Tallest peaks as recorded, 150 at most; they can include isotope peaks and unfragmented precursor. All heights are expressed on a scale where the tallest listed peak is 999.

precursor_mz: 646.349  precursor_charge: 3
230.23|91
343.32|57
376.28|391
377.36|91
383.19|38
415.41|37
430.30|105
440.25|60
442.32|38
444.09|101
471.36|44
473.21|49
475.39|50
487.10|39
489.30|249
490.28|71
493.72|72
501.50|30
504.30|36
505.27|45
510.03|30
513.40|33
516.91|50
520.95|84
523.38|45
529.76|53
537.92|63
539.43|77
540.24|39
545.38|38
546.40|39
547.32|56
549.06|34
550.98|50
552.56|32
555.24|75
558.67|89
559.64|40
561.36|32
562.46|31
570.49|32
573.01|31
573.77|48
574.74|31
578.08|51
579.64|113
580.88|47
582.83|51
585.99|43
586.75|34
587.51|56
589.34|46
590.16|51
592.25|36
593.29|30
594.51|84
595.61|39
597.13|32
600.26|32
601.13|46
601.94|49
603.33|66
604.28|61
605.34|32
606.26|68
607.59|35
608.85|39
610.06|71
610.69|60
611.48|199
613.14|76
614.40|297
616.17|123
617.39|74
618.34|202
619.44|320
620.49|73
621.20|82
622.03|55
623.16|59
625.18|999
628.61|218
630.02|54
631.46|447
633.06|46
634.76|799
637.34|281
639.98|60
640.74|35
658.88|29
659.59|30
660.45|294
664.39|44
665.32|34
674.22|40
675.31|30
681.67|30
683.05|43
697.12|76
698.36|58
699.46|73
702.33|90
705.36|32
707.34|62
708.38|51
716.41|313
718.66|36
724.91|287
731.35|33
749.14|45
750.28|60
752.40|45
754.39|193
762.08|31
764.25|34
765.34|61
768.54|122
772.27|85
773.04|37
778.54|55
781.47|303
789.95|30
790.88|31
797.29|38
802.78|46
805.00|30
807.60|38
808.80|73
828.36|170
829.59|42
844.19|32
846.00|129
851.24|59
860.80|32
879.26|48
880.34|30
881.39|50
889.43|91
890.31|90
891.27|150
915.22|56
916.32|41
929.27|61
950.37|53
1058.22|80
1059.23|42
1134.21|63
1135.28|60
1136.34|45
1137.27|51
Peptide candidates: {"(+229.16)-IQDLETENM(+15.99)ELK(+229.16)": 0.99}
Elemental formula: C77[13C]8H143N17[15N]2O29S; Monoisotopic mass: 1936.0229 Da; Protein: PTB domain-containing engulfment adapter protein 1 (GULP1, Q9UBP9)
Assigned peaks: 376.28: y1, 619.44: y8(2+), 781.47: b11(2+), 660.45: b9(2+), 724.91: b10(2+) or y10-H2O(2+), 489.30: y2, 618.34: y3, 828.36: b5, 377.36: y1 isotope, 772.27: b11-H2O(2+), 520.95: b7-H2O(2+), 699.46: b4, 490.28: y2 isotope, 765.34: y4

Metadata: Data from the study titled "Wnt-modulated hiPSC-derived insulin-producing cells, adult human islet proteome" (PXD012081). The sample analysed here came from Homo sapiens. Cells and islets lysed, FASP digestion, TMT 11-plex labelling, offline basic pH reversed-phase fractionation into 12 fractions; nanoLC (Accucore C18, 2.5 h gradient) on Orbitrap Fusion with multi-notch SPS-MS3 quantification. Conditions of this sample: run type: fraction series; material: hiPSC-derived pancreatic endocrine cells and adult pancreatic islets (mixed in TMT pool); extract: basic pH reversed-phase peptide fraction. Protein cleavage by trypsin. The instrument was Orbitrap Fusion, and the fragmentation method was CID. Fragments were measured at unit resolution, so match them within 0.5 m/z.